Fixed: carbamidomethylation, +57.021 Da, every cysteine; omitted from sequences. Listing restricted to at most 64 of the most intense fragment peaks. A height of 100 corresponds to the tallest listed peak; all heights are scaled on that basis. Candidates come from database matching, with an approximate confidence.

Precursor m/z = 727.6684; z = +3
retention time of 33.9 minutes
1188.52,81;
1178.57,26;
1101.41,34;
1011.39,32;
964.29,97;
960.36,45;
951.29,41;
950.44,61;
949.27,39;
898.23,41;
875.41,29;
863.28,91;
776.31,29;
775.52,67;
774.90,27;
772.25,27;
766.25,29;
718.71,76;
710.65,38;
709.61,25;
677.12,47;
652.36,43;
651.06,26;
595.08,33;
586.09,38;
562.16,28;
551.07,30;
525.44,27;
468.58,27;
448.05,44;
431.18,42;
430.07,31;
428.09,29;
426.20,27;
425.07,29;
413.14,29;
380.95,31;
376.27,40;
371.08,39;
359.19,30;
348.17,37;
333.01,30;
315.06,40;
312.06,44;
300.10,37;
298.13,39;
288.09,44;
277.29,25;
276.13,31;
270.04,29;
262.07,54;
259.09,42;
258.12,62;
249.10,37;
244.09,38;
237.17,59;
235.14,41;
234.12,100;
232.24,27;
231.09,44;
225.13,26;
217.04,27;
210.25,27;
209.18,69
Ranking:
  CTADAIYVVSHTGETAENSR (99%)
Mods: only the fixed ones
Chemical formula: C89H141N27O35S
Calculated mass: 2179.9804 Da
Matched intensity: 35%
Backbone bonds with an ion: 10 of 19
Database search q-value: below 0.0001
Precursor neutral mass: 2179.983 Da
Residues the ladder does not order: T2-A3, A5-I6, Y7-V9, G13-E14, T15-E17, N18-R20
Peak assignments: y3 (376.27); y6 (677.12); y8 (863.28); y9 (964.29); y10 (1101.41); y10++ (551.07); y11 (1188.52); y11++ (595.08); y14++ (775.52); y19++ (1011.39); b3 (333.01); b4 (448.05); y14-H2O++ (766.25); b12-H2O++ (651.06); a2 (234.12); y2 or b2 (262.07); y12+++ or b4-H2O (430.07); y18++ or b18++ (960.36)

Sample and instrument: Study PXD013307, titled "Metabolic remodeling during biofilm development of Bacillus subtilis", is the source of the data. The sample was sourced from Bacillus subtilis subsp. subtilis NCIB 3610 = ATCC 6051 = DSM 10. Conditions of this sample: strain: NCIB 3610; material: pellicle biofilm cells; time: 32 h. Digestion of the proteins employed trypsin. Which fragmentation method? HCD. Fragments were measured at unit resolution, so match them within 0.5 m/z.